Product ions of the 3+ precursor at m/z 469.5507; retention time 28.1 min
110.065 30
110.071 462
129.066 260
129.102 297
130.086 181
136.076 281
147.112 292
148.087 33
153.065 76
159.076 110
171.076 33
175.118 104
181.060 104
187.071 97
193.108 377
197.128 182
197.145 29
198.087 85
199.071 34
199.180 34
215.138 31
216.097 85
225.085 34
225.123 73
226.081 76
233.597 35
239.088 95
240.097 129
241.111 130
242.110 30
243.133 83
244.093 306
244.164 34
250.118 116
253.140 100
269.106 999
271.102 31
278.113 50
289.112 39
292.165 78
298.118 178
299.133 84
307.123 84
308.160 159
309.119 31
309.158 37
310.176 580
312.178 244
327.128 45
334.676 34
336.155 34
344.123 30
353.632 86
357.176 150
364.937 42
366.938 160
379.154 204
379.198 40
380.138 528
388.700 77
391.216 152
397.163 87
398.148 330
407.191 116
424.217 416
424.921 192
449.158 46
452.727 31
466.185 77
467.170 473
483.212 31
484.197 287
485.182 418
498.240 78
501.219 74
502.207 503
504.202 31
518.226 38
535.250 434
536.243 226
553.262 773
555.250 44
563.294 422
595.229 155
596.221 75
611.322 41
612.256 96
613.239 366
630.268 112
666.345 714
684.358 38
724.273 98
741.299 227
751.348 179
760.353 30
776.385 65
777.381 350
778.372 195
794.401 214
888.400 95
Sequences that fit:
  HMQ(deam)SQQLENYK (75%)
  HMQSQ(deam)QLENYK (25%)
Annotation for the first candidate: 110.071 = imm(H) | 129.102 = y1-H2O | 130.086 = y1-NH3 | 136.076 = imm(Y) | 147.112 = y1 | 198.087 = int SQ-H2O | 215.138 = int LE-CO | 216.097 = int SQ | 225.123 = int LE-H2O | 226.081 = int EN-H2O | 241.111 = a2 | 243.133 = int LE | 244.093 = int EN | 250.118 = int NY-CO | 269.106 = b2 | 278.113 = int NY | 292.165 = y2-H2O | 298.118 = b5-H2O^2 | 307.123 = b5^2 | 310.176 = y2 | 357.176 = int LEN | 380.138 = b3-H2O | 388.700 = y6-H2O^2 | 398.148 = b3 | 407.191 = y3-NH3 | 424.217 = y3 | 452.727 = y7-H2O^2 | 467.170 = b4-H2O | 483.212 = b8-H2O^2 | 485.182 = b4 | 535.250 = y4-H2O | 553.262 = y4 | 595.229 = b5-H2O | 613.239 = b5 | 666.345 = y5 | 724.273 = b6-NH3 | 741.299 = b6 | 776.385 = y6-H2O | 777.381 = y6-NH3 | 794.401 = y6

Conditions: Material from Homo sapiens was analysed. The protein sample was treated with trypsin for digestion. MS/MS fragmentation: HCD.